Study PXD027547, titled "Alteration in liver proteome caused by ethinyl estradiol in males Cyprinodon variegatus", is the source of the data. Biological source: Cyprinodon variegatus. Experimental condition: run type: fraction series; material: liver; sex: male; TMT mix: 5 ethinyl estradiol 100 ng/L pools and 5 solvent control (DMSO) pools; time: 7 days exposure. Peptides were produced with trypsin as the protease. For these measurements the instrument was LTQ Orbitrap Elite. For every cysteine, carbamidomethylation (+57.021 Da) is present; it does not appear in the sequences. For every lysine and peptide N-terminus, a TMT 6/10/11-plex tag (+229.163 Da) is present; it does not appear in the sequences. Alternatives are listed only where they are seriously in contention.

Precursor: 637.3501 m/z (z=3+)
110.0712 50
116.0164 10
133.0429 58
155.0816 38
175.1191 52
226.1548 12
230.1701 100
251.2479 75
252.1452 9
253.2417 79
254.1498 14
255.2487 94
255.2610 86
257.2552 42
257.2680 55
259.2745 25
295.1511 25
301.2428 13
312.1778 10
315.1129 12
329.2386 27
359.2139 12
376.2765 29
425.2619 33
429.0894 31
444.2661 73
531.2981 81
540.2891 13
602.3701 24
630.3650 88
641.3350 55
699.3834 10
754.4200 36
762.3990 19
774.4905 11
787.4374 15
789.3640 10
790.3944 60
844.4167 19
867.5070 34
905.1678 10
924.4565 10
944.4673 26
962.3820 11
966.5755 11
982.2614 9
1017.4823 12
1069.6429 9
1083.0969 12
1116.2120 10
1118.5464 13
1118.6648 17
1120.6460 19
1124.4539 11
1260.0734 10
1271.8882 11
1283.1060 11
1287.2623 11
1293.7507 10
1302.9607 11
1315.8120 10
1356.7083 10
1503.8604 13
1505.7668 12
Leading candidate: VN(deam)SVCPGVIITDIHR, probability 0.99
Elemental formula: C80[13C]4H141N22[15N]O25S | Error: -0.5 ppm | Explained intensity: 51% | Cleavages seen: 13 of 14 | Residues the ladder does not order: P6-G7
Identified fragments: 175.1191 -> y1; 312.1778 -> y2; 425.2619 -> y3; 540.2891 -> y4; 641.3350 -> y5; 754.4200 -> y6; 867.5070 -> y7; 966.5755 -> y8; 1120.6460 -> y10; 329.2386 -> b1; 444.2661 -> b2; 531.2981 -> b3; 630.3650 -> b4; 790.3944 -> b5; 944.4673 -> b7; 295.1511 -> y2-NH3; 301.2428 -> a1; 602.3701 -> a4; 762.3990 -> a5; 254.1498 -> internal PGV; 315.1129 -> internal CPG; 110.0712 -> immonium H; 133.0429 -> immonium C(cam); 230.1701 -> cleaved tag